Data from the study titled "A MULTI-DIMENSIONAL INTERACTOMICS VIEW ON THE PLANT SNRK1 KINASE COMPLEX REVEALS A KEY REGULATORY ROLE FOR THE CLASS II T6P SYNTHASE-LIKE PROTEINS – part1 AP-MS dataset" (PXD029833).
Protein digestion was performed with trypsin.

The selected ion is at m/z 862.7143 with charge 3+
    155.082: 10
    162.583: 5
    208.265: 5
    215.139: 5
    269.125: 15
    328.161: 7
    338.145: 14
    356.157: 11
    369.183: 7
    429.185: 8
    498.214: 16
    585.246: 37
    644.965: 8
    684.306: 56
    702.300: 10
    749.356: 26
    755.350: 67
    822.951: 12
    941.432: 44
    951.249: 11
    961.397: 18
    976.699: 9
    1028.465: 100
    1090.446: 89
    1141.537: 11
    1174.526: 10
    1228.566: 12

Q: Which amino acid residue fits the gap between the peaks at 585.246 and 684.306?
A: Gap of 99.060 observed, consistent with residue mass 99.068 for valine (V).

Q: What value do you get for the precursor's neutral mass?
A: Taking the proton mass 1.00728 off the m/z and then multiplying by 3 gives 2585.121 Da.

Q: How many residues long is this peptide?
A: Residues: 22.

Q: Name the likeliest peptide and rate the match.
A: SFGHLC[Carbamidomethyl]C[Carbamidomethyl]VEPGNSLSWAVSC[Carbamidomethyl]YR (99%)

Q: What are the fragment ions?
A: 155.082 = internal PG | 269.125 = internal PGN | 356.157 = internal PGNS | 429.185 = b4 | 498.214 = y3 | 585.246 = y4 | 684.306 = y5 | 702.300 = b6 | 755.350 = y6 | 941.432 = y7 | 961.397 = b8 | 1028.465 = y8 | 1090.446 = b9 | 1141.537 = y9 | 1228.566 = y10